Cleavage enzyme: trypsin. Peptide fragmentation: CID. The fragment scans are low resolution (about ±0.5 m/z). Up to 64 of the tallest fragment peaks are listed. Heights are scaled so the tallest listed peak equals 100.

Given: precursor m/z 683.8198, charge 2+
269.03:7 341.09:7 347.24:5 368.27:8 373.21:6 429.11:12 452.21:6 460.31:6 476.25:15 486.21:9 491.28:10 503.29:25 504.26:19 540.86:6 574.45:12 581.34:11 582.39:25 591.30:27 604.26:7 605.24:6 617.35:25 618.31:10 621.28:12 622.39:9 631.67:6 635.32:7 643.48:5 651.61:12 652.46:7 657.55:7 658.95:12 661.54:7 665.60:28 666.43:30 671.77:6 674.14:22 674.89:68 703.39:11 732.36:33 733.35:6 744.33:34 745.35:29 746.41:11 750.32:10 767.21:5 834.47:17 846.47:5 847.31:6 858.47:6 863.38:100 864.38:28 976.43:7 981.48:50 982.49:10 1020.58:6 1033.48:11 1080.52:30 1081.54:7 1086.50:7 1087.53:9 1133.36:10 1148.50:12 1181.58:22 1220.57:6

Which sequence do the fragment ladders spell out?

Given a precursor m/z of 683.8198 and a charge of 2+, the neutral mass equals 1365.625 Da.

y series (read from the C-terminus; start 19.018, water plus a proton):
y? 347.24: +328.22 = residues left unassigned
y? 460.31: +113.07 = L/I
y? 574.45: +114.14 = N
y? 703.39: +128.94 = E
y? 834.47: +131.08 = M
y? 981.48: +147.01 = maybe F, or M(+15.99)
y? 1080.52: +99.04 = V
y? 1181.58: +101.06 = T
Last y ion to whole peptide (MH+): 185.05 = a gap (could be A + N, or G + K/Q, in either order)

From the N-terminus, the b series, with one proton (1.007) as its origin:
b? 1020.58: +1019.57 = residues left unassigned
b? 1220.57: +199.99 = a gap (could be A + E, or C + P, or L/I + S, or T + V, in either order)
Final b -> MH+ less water: 128.05 = K/Q

That gives <185.05>TV<147.01>MENL<199.99>(K/Q); these steps do not settle the rest. Read L as L or I.

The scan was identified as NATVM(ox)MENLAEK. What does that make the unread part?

The gap of 185.05 is NA, calculated 185.080.
The gap of 147.01 is M(ox), calculated 147.035.
The gap of 199.99 is AE, calculated 200.080.
The peptide's calculated mass is 1365.627 Da.

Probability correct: 95%
Peak annotations:
347.24 y3
460.31 y4
574.45 y5
703.39 y6
834.47 y7
981.48 y8
491.28 y8^2
1080.52 y9
540.86 y9^2
1181.58 y10
591.30 y10^2
1020.58 b9
1220.57 b11
269.03 b3-H2O
368.27 b4-H2O
674.89 prec-H2O^2
982.49 y8 isotope
1081.54 y9 isotope